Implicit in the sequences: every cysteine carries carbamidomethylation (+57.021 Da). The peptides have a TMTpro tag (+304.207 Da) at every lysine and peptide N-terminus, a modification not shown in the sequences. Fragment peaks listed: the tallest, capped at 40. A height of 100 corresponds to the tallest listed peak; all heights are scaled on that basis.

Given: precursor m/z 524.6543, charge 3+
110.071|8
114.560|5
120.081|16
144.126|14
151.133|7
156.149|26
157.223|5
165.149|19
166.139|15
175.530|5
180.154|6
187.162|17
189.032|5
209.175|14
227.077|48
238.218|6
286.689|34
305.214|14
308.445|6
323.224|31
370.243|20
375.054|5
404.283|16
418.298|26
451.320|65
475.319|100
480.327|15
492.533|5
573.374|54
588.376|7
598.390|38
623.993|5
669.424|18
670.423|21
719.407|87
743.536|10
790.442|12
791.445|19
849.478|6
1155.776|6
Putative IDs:
* LGPM[+15.9949]ALAFK [0.99]
Mods: oxidation on M4 | Calculated mass: 1570.9402 Da | Explained intensity: 45% | Bond coverage: 7 of 8 | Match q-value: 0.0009 | Protein: Arachidonate 12-lipoxygenase, 12R-type (Alox12b, Q2KMM4) | Taxon: Rattus norvegicus | Observed mass: 1570.941 Da | Order not shown by the fragments: P3-M4
Assigned peaks: 475.319 b_2; 719.407 b_4; 451.320 y_1; 598.390 y_2; 418.298 b_1; 669.424 y_3; 120.081 imm. F; 305.214 cleaved tag; 790.442 b_5

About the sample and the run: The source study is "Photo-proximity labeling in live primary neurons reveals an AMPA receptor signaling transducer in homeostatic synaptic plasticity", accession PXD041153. Origin (species): Rattus norvegicus. Conditions of this sample: material: primary neurons. Enzyme: trypsin. Run on Orbitrap Exploris 480. The software merged each recognised isotope cluster into one peak at charge 1.